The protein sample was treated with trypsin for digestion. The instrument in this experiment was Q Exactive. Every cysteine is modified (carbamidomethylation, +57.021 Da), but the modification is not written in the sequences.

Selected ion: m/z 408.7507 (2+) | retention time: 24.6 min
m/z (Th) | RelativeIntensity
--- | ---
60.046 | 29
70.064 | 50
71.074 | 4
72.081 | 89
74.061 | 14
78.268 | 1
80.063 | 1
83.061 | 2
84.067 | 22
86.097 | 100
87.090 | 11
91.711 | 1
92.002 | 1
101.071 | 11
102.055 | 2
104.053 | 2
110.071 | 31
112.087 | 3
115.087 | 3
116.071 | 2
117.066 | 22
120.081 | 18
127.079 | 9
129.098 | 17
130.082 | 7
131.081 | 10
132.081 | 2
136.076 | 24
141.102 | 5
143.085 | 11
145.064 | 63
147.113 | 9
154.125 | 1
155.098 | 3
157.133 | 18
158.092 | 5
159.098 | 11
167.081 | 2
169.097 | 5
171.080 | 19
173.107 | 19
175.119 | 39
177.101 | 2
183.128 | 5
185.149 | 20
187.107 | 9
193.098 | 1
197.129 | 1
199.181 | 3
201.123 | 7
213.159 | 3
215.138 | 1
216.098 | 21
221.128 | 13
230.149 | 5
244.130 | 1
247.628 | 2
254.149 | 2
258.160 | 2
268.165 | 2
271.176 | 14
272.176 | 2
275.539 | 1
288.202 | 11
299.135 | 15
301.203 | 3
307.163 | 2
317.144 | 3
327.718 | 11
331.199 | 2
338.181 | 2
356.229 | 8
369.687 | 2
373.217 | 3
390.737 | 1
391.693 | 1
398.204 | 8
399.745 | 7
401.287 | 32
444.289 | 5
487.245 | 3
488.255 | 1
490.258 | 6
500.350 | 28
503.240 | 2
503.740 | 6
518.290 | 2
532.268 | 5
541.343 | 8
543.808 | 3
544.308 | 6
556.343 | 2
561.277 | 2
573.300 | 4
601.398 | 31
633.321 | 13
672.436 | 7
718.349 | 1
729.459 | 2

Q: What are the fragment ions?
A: y1 +R 175.119, y2 +L 288.202, y3 +I 401.287, y4 +V 500.350, y5 +T 601.398, y5 2+ 301.203, y6 +A 672.436, y7 +G 729.459, b3 +SGA 216.098, b4 +T 317.144, y1-NH3 158.092, y2-NH3 271.176, y6-H2O 2+ 327.718, y7-H2O 2+ 356.229, b4-H2O 299.135, b5-H2O 398.204, a2 117.066, precursor-H2O 2+ 399.745, internal TV 201.123, internal VI 213.159, imm V 72.081, imm T 74.061, imm L/I 86.097, imm R-NH3 112.087

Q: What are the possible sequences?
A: SGATVILR (confidence 99%)

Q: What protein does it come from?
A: (wild Malaysian banana) hypothetical protein (GSMUA_205940.1, A0A804I7V8, Musa acuminata), residues 89 to 96.